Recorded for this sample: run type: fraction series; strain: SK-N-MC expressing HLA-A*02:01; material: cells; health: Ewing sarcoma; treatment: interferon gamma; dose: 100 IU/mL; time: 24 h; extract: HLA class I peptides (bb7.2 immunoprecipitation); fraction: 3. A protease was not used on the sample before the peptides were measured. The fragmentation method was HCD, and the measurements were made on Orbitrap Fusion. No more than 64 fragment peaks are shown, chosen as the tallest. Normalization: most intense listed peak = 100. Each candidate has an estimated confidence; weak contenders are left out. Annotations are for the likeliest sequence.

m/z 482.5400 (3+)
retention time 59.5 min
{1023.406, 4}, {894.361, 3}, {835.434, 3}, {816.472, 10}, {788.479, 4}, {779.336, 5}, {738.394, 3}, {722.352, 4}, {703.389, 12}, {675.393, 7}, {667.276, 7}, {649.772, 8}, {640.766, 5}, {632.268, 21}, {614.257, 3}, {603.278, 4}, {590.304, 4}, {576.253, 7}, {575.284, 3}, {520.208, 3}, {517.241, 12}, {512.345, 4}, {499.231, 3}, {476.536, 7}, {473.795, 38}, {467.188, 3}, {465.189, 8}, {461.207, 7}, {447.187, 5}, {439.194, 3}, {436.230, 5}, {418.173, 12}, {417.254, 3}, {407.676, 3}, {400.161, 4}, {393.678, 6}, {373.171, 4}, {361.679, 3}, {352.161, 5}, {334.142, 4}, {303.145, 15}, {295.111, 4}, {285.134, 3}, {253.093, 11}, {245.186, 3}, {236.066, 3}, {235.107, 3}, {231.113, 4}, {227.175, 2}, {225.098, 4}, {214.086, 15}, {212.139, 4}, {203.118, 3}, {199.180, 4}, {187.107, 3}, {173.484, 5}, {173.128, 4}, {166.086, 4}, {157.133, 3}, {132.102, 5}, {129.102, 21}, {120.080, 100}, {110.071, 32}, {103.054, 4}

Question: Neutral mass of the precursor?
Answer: Result 1444.598 Da; calc: (m/z − 1.00728) × 3.

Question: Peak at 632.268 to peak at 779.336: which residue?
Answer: It works out to 147.068, which fits phenylalanine (F) (residue mass 147.068).

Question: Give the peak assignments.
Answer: 166.086 [y1 +F]; 303.145 [y2 +H]; 418.173 [y3 +D]; 517.241 [y4 +V]; 632.268 [y5 +D]; 779.336 [y6 +F]; 894.361 [y7 +D]; 1023.406 [y8 +E]; 576.253 [y9(2+) +K]; 649.772 [y10(2+) +M(+15.99)]; 295.111 [b2 +FM(+15.99)]; 667.276 [b5 +KED]; 334.142 [b5(2+)]; 407.676 [b6(2+) +F]; 465.189 [b7(2+) +D]; 640.766 [b10(2+) +VDH]; 285.134 [y2-18]; 400.161 [y3-18]; 499.231 [y4-18]; 614.257 [y5-18]; 231.113 [b2-64]; 603.278 [b5-64]; 461.207 [prec-64(3+)]; 476.536 [prec-18(3+)]; 225.098 [DH-28 internal]; 253.093 [DH internal]; 352.161 [VDH internal]; 373.171 [KED internal]; 467.188 [DVDH internal]; 520.208 [M(+15.99)KED internal]; 110.071 [Imm-H]; 120.080 [Imm-F]

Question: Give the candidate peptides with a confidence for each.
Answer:
#1 FM(+15.99)KEDFDVDHF [99%]

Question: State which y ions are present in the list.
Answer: y1, y2, y3, y4, y5, y6, y7, y8, y9 and y10.

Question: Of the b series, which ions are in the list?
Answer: b2, b5, b6, b7 and b10.

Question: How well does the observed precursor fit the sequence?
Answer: Calculated m/z: 482.5396; error: +0.9 ppm.

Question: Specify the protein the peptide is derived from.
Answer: Conserved oligomeric Golgi complex subunit 2 (COG2, Q14746), residues 22 to 32.